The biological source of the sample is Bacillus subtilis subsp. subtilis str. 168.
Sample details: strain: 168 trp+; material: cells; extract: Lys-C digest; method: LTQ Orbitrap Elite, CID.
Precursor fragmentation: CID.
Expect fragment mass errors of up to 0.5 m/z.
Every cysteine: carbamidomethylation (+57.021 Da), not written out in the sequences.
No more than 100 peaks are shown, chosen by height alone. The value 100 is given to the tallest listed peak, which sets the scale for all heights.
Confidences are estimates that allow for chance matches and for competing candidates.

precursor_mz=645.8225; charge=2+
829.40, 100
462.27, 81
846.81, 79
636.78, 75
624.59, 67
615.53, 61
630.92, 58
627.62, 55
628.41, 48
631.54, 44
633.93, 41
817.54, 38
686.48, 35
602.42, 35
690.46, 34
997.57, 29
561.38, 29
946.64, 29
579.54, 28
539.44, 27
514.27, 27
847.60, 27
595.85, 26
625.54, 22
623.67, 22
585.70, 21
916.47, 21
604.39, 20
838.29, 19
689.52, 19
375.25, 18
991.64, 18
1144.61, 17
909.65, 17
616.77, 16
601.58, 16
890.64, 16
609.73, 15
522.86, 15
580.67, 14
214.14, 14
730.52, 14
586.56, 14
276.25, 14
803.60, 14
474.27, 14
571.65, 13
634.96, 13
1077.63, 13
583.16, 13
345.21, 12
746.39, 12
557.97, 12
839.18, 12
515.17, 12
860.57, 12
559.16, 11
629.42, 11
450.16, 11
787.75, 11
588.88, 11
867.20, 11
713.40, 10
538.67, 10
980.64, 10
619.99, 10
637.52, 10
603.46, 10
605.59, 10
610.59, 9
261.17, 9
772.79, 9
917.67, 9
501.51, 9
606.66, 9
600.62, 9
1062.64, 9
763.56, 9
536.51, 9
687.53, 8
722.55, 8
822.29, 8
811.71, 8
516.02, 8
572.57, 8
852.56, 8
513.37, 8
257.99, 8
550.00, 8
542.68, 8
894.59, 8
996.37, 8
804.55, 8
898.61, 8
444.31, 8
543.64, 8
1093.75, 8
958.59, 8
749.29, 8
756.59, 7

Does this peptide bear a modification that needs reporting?
Yes. Mods: carbamylation on the N-terminus.

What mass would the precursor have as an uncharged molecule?
The m/z less the proton mass (1.00728), all multiplied by 2, is 1289.630 Da.

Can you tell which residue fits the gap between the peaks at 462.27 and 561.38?
The peaks are 99.11 apart, matching valine (V) with residue mass 99.07.

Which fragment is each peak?
276.25 (y2 +EK), 375.25 (y3 +V), 462.27 (y4 +S), 561.38 (y5 +V), 689.52 (y6 +Q), 817.54 (y7 +Q), 946.64 (y8 +E), 1077.63 (y9 +M), 539.44 (y9^2+), 214.14 (b2 +[+43.0058]-GL), 345.21 (b3 +M), 474.27 (b4 +E), 602.42 (b5 +Q), 730.52 (b6 +Q), 829.40 (b7 +V), 916.47 (b8 +S), 1144.61 (b10 +VE), 444.31 (y4-18), 713.40 (b6-17), 898.61 (b8-18), 997.57 (b9-18), 636.78 (precursor-18^2+), 603.46 (b5 isotope), 917.67 (b8 isotope)

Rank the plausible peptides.
1. [+43.0058]-GLMEQQVSVEK [85%]

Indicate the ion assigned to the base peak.
m/z 829.40, ion b7, the first 7 residues (GLMEQQV), charge 1+.

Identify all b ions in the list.
b2, b3, b4, b5, b6, b7, b8 and b10.